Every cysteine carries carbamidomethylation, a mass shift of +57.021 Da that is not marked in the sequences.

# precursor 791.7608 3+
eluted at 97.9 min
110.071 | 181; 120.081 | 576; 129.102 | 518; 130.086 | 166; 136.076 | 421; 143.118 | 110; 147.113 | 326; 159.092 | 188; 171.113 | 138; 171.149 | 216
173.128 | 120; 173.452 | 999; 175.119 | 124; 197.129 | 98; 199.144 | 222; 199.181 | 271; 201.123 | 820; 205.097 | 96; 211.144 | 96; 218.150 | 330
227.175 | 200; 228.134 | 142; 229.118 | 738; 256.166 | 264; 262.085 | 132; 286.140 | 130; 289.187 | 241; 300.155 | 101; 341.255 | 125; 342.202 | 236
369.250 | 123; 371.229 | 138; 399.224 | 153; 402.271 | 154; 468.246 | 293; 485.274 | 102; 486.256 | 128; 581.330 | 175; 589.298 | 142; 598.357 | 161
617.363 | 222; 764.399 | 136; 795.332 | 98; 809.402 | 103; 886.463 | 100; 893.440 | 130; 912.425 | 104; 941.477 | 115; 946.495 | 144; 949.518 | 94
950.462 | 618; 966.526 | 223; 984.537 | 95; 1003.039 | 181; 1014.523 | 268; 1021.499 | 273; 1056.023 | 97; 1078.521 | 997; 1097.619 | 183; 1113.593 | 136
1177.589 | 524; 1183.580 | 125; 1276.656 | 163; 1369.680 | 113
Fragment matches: 147.113: y1; 218.150: y2; 289.187: y3; 402.271: y4; 617.363: y6; 764.399: y7; 893.440: y8; 950.462: y9; 1021.499: y10; 1078.521: y11; 1177.589: y12; 589.298: y12++; 1276.656: y13; 229.118: b2; 342.202: b3; 399.224: b4; 486.256: b5; 984.537: b11; 1097.619: b12; 129.102: y1-H2O; 130.086: y1-NH3; 886.463: y9-CH4SO; 1014.523: y11-CH4SO; 1113.593: y12-CH4SO; 468.246: b5-H2O; 581.330: b6-H2O; 966.526: b11-H2O; 201.123: a2; 371.229: a4; 143.118: int(LG-CO); 171.113: int(LG); 171.149: int(VV-CO); 199.144: int(VV); 199.181: int(LL-CO); 227.175: int(LL); 228.134: int(IGG); 256.166: int(VVG); 369.250: int(LVVG)
Peptide matches: {"DLLGSIGGLSALVVGAGEM[Oxidation]SQLAAK": 0.99}
Chemical formula: C102H177N27O35S | Calculated mass: 2372.2621 Da | Mass error: -0.6 ppm | Matched intensity: 68% | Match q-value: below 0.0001 | Species: Sulfurospirillum multivorans

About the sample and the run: Organisms in this study: Sulfurospirillum multivorans and Sulfurospirillum cavolei NBRC 109482. Proteolytic enzyme: trypsin. The mass spectrometer used was Orbitrap Fusion, with HCD as the fragmentation method.